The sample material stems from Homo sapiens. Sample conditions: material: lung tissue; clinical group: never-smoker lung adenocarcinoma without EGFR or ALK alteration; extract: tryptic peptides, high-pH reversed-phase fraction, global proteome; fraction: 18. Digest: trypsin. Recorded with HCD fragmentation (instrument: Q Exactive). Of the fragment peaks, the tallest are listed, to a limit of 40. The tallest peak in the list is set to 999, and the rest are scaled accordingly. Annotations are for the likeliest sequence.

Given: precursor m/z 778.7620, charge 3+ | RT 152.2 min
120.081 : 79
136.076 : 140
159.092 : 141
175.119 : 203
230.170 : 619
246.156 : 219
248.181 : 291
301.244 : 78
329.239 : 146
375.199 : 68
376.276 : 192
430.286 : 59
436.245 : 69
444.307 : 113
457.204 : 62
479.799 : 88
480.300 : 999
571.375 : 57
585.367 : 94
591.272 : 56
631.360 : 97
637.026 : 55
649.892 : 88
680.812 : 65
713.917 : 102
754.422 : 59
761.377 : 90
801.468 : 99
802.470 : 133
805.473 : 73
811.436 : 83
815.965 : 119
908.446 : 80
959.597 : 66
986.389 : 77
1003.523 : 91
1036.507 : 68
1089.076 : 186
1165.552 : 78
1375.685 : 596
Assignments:
b(5)^2 480.300
whole tag 230.170
y(12) 1375.685
y(2) 246.156
y(1) 175.119
b(1) 329.239
b(11)^2 815.965
b(9)^2 713.917
TGK[TMT6plex]D internal 631.360
b(7)^2 585.367
y(16)^2 1003.523
y(7) 761.377
b(8)^2 649.892
y(8) 908.446
imm F 120.081
a(1) 301.244
y(10) 1165.552
y(3) 375.199
y(9) 1036.507
b(5) 959.597
b(2) 430.286
y(5) 591.272
Plausible peptides: {"[TMT6plex]-VTGK[TMT6plex]DPLEQFGISEEAR": "near certain"}
Mods: a TMT 6/10/11-plex tag on the N-terminus and a TMT 6/10/11-plex tag on K4
Molecular formula: C97[13C]8H170N24[15N]2O33
Calculated monoisotopic mass: 2333.2633 Da
Mass error: +0.4 ppm
Matched intensity: 67%
Backbone bonds with an ion: 12 of 16
Protein: Pleckstrin homology domain-containing family J member 1 (PLEKHJ1, Q9NW61)
Location: 125-141
Measured neutral mass: 2333.264 Da
Residues the ladder does not order: G3-D5, P6-L7, S13-E14